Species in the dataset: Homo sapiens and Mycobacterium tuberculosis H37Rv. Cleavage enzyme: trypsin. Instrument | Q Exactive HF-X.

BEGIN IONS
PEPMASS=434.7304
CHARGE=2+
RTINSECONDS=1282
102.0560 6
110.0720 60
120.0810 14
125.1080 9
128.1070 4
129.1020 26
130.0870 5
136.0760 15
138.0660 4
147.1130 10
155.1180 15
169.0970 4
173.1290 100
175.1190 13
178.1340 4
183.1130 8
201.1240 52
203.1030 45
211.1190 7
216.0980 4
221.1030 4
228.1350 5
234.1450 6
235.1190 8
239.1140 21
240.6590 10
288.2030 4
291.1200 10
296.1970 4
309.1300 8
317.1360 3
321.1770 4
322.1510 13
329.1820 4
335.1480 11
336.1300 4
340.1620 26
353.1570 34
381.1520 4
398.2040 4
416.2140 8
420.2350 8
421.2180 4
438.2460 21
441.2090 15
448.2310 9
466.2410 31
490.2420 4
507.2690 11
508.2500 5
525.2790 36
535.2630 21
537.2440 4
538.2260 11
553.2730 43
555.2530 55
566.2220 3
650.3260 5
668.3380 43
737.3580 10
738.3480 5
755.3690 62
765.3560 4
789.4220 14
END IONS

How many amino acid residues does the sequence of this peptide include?
8 residues.

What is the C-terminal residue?
Serine, S.

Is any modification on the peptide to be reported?
No.

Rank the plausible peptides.
LSINTHPS (very strong)

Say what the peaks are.
- immonium H, 110.0720
- a2, 173.1290
- b2-H2O, 183.1130
- b2, 201.1240
- y2, 203.1030
- internal TH-CO, 211.1190
- internal NT, 216.0980
- internal TH-H2O, 221.1030
- internal IN, 228.1350
- internal HP, 235.1190
- internal TH, 239.1140
- b3-H2O, 296.1970
- y3-H2O, 322.1510
- internal INT, 329.1820
- internal NTH-H2O, 335.1480
- y3, 340.1620
- internal NTH, 353.1570
- internal SINT, 416.2140
- y4, 441.2090
- internal INTH, 466.2410
- y5-H2O, 537.2440
- y5-NH3, 538.2260
- y5, 555.2530
- y6-H2O, 650.3260
- y6, 668.3380
- y7-H2O, 737.3580
- y7-NH3, 738.3480
- y7, 755.3690